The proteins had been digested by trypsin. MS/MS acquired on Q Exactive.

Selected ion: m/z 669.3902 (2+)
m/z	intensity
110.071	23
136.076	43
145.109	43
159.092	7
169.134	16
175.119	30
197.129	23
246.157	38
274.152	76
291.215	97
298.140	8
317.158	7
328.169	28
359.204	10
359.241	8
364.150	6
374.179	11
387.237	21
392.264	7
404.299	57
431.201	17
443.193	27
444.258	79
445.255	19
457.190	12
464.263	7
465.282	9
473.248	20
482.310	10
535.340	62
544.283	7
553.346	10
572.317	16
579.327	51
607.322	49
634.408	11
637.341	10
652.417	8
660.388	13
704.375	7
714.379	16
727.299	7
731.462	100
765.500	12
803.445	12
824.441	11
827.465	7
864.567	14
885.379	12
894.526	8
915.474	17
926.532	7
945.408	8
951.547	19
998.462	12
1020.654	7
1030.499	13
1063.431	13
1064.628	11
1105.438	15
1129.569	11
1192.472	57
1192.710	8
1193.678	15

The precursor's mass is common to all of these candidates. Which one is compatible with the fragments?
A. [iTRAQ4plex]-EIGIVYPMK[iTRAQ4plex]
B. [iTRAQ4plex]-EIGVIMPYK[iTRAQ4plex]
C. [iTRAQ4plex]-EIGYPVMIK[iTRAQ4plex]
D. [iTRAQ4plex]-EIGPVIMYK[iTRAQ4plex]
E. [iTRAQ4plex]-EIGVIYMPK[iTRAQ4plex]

C

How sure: 0.99
Peak labels: 731.462 y5; 291.215 y1; 444.258 b3; 274.152 b1; 535.340 y3; 404.299 y2; 579.327 a4; 607.322 b4; 136.076 immonium Y; 145.109 tag ion; 246.157 a1; 328.169 internal PVM; 197.129 internal PV; 387.237 b2; 951.547 y7; 169.134 internal PV-CO; 660.388 precursor-H2O^2+; 803.445 b6; 634.408 y4; 1064.628 y8; 359.241 a2; 894.526 y6; 704.375 b5